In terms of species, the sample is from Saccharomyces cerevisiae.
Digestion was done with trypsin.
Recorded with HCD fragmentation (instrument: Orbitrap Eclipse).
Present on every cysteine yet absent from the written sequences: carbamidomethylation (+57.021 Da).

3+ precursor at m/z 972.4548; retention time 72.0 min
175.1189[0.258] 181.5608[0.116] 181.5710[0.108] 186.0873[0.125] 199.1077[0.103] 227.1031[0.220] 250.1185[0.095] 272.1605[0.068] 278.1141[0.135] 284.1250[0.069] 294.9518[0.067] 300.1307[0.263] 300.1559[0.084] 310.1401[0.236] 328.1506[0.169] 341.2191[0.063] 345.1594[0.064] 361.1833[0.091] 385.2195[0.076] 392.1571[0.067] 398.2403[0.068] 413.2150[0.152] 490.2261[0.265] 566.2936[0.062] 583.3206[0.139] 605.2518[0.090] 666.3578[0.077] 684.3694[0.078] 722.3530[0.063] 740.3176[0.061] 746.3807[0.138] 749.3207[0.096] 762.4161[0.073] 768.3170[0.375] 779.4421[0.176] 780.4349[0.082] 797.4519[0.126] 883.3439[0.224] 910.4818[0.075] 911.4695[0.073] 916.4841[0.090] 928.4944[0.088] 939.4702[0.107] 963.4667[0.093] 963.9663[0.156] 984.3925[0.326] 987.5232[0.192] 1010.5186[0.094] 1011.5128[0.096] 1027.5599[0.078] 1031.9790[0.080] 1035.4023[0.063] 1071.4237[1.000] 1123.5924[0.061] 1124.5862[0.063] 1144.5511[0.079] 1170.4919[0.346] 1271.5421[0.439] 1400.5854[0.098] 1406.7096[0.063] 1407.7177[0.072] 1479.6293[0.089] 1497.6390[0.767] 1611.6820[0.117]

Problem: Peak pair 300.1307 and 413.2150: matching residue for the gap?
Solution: Between the peaks lies a gap of 113.0843, matching leucine or isoleucine (L/I), for which the residue mass is 113.0841.

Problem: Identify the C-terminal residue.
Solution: R, that is, arginine.

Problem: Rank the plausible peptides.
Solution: ANNIK(+42.01)TIMVNYNPETVSTDYDEADR (99%)

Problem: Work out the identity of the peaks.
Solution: 175.12 [y1+]; 186.09 [b2+]; 199.11 [internal-PE-CO]; 227.10 [internal-PE]; 250.12 [internal-NY-CO]; 272.16 [internal-K(+42.01)T]; 278.11 [internal-NY]; 300.13 [b3+]; 310.14 [internal-PET-H2O]; 328.15 [internal-PET]; 345.16 [internal-MVN]; 361.18 [y3+]; 385.22 [a4+]; 392.16 [internal-NYN]; 398.24 [internal-NIK(+42.01)]; 413.22 [b4+]; 490.23 [y4+]; 566.29 [b5-NH3+]; 583.32 [b5+]; 605.25 [y5+]; 666.36 [b6-H2O+]; 684.37 [b6+]; 740.32 [y13-H2O++]; 749.32 [y13++]; 768.32 [y6+]; 779.44 [b7-H2O+]; 797.45 [b7+]; 883.34 [y7+]; 910.48 [b8-H2O+]; 911.47 [b8-NH3+]; 928.49 [b8+]; 984.39 [y8+]; 1027.56 [b9+]; 1071.42 [y9+]; 1123.59 [b10-H2O+]; 1124.59 [b10-NH3+]; 1170.49 [y10+]; 1271.54 [y11+]; 1400.59 [y12+]; 1479.63 [y13-H2O+]; 1497.64 [y13+]; 1611.68 [y14+]

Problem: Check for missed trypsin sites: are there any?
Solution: It has none.